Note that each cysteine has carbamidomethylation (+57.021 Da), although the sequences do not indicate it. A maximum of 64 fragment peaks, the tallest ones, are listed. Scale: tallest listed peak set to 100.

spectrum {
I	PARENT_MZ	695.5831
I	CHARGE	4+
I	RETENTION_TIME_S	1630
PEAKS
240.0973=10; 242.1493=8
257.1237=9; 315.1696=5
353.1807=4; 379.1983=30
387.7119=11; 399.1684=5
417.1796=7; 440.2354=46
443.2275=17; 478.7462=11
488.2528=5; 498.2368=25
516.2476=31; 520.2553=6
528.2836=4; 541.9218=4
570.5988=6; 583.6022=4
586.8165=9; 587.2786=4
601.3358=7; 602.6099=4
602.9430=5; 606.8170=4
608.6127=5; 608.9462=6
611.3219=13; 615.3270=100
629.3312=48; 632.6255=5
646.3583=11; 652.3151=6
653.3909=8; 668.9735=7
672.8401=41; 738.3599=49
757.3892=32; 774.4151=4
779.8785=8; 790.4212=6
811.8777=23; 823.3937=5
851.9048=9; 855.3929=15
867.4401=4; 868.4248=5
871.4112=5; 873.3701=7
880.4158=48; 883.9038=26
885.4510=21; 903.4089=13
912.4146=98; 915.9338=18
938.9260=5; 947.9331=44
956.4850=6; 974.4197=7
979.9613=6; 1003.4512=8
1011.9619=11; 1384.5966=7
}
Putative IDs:
1. TPMSVLQQAGGSM[+15.9949]MDGPGPRIPDHQR, 0.90
PTMs: oxidation on M13; Intensity explained: 82%; Cleavages seen: 15 of 25; Protein match: Serine/arginine repetitive matrix protein 2 (SRRM2, Q9UQ35); Protein positions: 2144-2169; Taxon: Homo sapiens; Residues the ladder does not order: T1-S4, P17-I21, P22-D23, H24-R26
Ion assignments: 242.1493 -> internal-LQ | 257.1237 -> internal-QQ | 399.1684 -> b4-18 | 417.1796 -> b4 | 440.2354 -> y3 | 488.2528 -> a5 | 498.2368 -> b5-18 | 516.2476 -> b5 | 528.2836 -> internal-PMSVL | 570.5988 -> y15^3 | 586.8165 -> y10^2 | 601.3358 -> a6 | 606.8170 -> y11-17^2 | 608.6127 -> y17^3 | 608.9462 -> y17^3 M+1 | 611.3219 -> b6-18 | 615.3270 -> y11^2 | 629.3312 -> b6 | 652.3151 -> y5 | 672.8401 -> y12^2 | 738.3599 -> y13^2 | 757.3892 -> b7 | 779.8785 -> y14-64^2 | 811.8777 -> y14^2 | 823.3937 -> y15-64^2 | 851.9048 -> y16-64^2 | 855.3929 -> y15^2 | 867.4401 -> b8-18 | 868.4248 -> b8-17 | 880.4158 -> y17-64^2 | 883.9038 -> y16^2 | 885.4510 -> b8 | 903.4089 -> y17-18^2 | 912.4146 -> y17^2 | 915.9338 -> y18-64^2 | 938.9260 -> y18-18^2 | 947.9331 -> y18^2 | 956.4850 -> b9 | 979.9613 -> y19-64^2 | 1003.4512 -> y19-17^2 | 1011.9619 -> y19^2

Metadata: Sample: Homo sapiens. The sample: strain: HEK293T; material: cells. The enzyme used for digestion was trypsin. Fragmented by HCD.